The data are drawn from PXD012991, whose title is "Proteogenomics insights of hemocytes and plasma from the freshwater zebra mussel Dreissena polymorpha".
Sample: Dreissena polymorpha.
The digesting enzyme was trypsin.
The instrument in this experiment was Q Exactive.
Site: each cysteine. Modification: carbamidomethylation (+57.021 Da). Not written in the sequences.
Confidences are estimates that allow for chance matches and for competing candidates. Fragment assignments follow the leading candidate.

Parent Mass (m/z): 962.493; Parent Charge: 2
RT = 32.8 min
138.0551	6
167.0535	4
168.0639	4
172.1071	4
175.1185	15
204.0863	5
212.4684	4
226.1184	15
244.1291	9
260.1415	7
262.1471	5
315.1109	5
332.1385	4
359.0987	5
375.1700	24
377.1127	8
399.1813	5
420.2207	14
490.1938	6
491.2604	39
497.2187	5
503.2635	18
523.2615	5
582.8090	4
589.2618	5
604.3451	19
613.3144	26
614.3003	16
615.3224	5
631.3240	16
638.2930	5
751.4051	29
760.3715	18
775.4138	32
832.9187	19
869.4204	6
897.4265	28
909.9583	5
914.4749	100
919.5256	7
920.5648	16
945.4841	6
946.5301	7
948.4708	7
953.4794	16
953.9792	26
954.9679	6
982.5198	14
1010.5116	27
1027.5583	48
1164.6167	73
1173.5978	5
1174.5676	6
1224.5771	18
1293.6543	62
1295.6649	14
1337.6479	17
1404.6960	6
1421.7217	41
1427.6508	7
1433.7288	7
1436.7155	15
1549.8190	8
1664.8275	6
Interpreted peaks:
y1+ +R	175.1185
y2+ +S	262.1471
y4+ +GT	420.2207
y5+ +A	491.2604
y6+ +I	604.3451
y7+ +F	751.4051
y8+ +Y	914.4749
y9+ +I	1027.5583
y10+ +H	1164.6167
y10++	582.8090
y11+ +E	1293.6543
y12+ +Q	1421.7217
y13+ +K	1549.8190
y13++	775.4138
y14+ +D	1664.8275
y14++	832.9187
b2+ +MK	260.1415
b3+ +D	375.1700
b4+ +K	503.2635
b5+ +Q	631.3240
b6+ +E	760.3715
b7+ +H	897.4265
b8+ +I	1010.5116
b11+ +YFI	1433.7288
y12-NH3+	1404.6960
b5-H2O+	613.3144
b5-NH3+	614.3003
a8+	982.5198
parent-H2O++	953.4794
parent-NH3++	953.9792
int KD	244.1291
int KQEH	523.2615
ID: MKDKQEHIYFIAGTSR
Posterior probability: 0.99
Other possibilities: none close
Molecular formula: C85H134N24O25S
Monoisotopic mass: 1922.9673 Da
Cleavages seen: 13 of 15
Source protein: Histidine kinase/HSP90-like ATPase domain-containing protein (DPMN_005153, A0A9D4MS56)
Residues: 531-546
Organism: Dreissena polymorpha
Precursor neutral mass: 1922.971 Da